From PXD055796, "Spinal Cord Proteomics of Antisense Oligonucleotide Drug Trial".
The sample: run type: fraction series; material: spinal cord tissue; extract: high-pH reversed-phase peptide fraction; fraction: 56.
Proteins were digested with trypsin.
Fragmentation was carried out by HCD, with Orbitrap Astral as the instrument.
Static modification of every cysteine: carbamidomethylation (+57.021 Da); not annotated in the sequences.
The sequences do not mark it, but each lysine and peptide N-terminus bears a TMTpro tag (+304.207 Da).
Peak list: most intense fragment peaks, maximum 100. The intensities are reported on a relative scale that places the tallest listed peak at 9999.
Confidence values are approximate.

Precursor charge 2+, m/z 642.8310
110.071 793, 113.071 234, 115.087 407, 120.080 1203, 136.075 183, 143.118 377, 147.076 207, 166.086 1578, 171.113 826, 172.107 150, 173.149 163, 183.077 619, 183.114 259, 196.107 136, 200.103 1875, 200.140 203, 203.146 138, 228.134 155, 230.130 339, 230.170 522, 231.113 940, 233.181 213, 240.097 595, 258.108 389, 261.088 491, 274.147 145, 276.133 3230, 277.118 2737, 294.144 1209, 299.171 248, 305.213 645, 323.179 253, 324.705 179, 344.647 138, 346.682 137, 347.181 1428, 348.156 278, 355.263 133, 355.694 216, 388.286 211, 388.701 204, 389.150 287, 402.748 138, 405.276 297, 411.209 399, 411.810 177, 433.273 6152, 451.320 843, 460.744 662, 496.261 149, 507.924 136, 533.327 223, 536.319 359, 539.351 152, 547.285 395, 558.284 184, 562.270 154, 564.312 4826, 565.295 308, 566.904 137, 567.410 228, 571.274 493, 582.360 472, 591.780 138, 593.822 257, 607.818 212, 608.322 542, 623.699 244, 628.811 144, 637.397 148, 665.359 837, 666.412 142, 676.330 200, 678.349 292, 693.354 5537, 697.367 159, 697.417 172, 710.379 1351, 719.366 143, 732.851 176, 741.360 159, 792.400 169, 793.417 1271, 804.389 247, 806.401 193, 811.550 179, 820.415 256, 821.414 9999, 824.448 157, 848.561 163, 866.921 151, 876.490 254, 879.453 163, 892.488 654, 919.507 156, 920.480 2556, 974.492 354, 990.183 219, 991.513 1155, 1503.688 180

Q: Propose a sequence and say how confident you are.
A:
- QMEQVAQF [0.99]

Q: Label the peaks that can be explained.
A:
  166.086 y1
  294.144 y2
  433.273 b1
  564.312 b2
  693.354 b3
  821.414 b4
  920.480 b5
  991.513 b6
  276.133 y2-H2O
  277.118 y2-NH3
  348.156 y3-NH3
  547.285 b2-NH3
  676.330 b3-NH3
  804.389 b4-NH3
  974.492 b6-NH3
  405.276 a1
  536.319 a2
  665.359 a3
  793.417 a4
  892.488 a5
  143.118 VA-CO internal
  171.113 VA internal
  172.107 AQ-CO internal
  200.103 AQ internal
  200.140 QV-CO internal
  228.134 QV internal
  240.097 EQ-H2O internal
  258.108 EQ internal
  261.088 ME internal
  299.171 QVA internal
  389.150 MEQ internal
  120.080 imm. F
  305.213 intact tag

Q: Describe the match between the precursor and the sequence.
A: The error is -2.3 ppm relative to the theoretical m/z of 642.8325.